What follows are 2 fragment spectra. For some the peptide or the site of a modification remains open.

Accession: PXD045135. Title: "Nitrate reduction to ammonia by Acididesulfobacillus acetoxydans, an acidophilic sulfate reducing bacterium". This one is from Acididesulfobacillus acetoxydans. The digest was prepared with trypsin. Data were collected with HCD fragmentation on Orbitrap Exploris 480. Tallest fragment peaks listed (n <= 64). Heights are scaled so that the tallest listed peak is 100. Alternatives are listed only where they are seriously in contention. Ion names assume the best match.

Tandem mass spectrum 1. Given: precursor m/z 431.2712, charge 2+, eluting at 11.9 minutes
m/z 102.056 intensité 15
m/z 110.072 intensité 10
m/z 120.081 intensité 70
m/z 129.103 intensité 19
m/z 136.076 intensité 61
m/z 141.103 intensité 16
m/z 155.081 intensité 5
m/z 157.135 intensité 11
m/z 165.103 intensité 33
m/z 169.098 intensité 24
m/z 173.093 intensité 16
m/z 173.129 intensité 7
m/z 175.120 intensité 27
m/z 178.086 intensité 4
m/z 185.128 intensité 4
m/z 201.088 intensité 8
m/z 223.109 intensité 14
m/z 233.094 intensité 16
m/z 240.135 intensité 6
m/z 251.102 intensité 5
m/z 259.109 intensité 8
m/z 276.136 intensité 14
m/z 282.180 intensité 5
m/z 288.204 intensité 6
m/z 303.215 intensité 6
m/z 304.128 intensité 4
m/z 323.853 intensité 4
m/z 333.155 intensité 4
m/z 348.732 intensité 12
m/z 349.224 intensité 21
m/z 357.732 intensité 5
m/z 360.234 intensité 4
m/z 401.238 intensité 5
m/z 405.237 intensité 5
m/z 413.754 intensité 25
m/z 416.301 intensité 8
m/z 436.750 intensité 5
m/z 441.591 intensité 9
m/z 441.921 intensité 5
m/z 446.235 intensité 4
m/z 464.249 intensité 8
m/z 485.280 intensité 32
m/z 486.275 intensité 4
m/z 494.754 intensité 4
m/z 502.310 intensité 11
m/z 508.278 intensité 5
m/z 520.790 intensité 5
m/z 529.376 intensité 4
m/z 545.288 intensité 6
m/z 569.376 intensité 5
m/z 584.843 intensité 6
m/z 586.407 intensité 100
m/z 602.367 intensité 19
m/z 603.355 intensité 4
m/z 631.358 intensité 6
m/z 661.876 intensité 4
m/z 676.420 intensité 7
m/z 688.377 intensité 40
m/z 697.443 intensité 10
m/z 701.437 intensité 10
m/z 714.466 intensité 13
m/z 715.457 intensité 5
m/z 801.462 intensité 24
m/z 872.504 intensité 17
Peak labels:
175.120 → y1 +R
303.215 → y2 +K
416.301 → y3 +L
586.407 → y5 +GL
714.466 → y6 +Q
357.732 → y6++
276.136 → b2 +FQ
333.155 → b3 +G
569.376 → y5-NH3
697.443 → y6-NH3
349.224 → y6-NH3++
259.109 → b2-NH3
120.081 → imm(F)
Ranking:
1. FQGLLKR [0.99]
Formula: C40H68N12O9
Source protein: Ferritin- like diiron domain protein (DEACI_0288, A0A8S0WDX7)

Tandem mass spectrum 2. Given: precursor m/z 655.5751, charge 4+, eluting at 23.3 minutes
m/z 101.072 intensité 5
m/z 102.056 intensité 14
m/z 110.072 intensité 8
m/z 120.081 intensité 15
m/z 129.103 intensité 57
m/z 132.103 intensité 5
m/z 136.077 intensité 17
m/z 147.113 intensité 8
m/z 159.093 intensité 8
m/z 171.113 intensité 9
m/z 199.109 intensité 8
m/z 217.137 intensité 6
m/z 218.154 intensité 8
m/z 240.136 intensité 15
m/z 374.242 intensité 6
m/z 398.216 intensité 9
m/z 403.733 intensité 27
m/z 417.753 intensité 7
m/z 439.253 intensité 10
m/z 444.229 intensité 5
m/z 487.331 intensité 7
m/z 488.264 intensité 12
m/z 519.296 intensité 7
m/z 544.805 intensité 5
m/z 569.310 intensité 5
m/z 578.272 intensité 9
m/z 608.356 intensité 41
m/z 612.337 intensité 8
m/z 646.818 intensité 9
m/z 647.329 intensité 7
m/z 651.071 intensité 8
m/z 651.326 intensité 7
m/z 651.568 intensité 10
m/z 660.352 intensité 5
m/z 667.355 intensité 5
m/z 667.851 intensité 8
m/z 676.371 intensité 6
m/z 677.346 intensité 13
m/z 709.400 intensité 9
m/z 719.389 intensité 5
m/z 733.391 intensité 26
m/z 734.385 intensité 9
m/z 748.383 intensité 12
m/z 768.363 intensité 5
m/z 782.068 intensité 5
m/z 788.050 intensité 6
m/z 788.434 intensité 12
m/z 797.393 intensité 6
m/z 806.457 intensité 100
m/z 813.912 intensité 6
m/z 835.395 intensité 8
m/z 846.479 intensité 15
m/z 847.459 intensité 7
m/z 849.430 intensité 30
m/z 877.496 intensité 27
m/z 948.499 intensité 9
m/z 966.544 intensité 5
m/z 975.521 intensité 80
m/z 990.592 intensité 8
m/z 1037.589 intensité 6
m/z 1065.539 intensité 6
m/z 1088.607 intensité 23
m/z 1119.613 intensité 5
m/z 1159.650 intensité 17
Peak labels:
147.113 → y1 +K
218.154 → y2 +A
374.242 → y4 +GV
487.331 → y5 +I
966.544 → y9
1037.589 → y10 +A
519.296 → y10++
612.337 → y11++ +W
676.371 → y12++ +Q
813.912 → y15++ +SGM
129.103 → y1-H2O
417.753 → y8-NH3++
667.355 → y12-H2O++
667.851 → y12-NH3++
240.136 → b2-H2O
102.056 → a1
651.071 → parent-NH3++++
101.072 → imm(Q)
110.072 → imm(H)
120.081 → imm(F)
159.093 → imm(W)
651.326 → parent-NH3++++ M+1
Ranking:
1. EKFSEKNESGMQWADQHVIGVAK via the M+1 peak [0.70]
2. EKFSEKN(deam)ESGMQWADQHVIGVAK [0.15]
Either deamidation, or the instrument picked a heavier isotope.
Source protein: Ferritin- like diiron domain protein (DEACI_0288, A0A8S0WDX7)